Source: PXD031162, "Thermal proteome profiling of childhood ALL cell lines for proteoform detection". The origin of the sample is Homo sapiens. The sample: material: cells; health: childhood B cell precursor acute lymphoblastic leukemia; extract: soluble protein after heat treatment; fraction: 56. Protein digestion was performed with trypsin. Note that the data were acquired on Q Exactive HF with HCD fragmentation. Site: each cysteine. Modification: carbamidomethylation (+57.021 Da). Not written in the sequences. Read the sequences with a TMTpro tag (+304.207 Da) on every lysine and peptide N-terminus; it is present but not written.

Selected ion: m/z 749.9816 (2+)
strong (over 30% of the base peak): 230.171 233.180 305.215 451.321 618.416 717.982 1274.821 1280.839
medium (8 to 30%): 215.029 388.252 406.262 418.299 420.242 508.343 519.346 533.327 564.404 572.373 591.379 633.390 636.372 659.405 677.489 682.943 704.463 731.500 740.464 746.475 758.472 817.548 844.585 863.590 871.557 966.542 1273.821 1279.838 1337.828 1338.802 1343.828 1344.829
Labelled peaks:
intact tag	305.215
b1	406.262
y1	451.321
y2	508.343
b2	519.346
y3-CH4SO	591.379
b3	618.416
y4-CH4SO	704.463
precursor-CH4SO++	717.982
b4	731.500
y5-CH4SO	817.548
b5	844.585
Matches:
#1 TLVLLM[+15.9949]GK (90%)
Chemical formula: C56[13C]14H125N11[15N]4O17S
Precursor error: +2.5 ppm
Share of listed intensity explained: 42%
Stretches of unproven order: none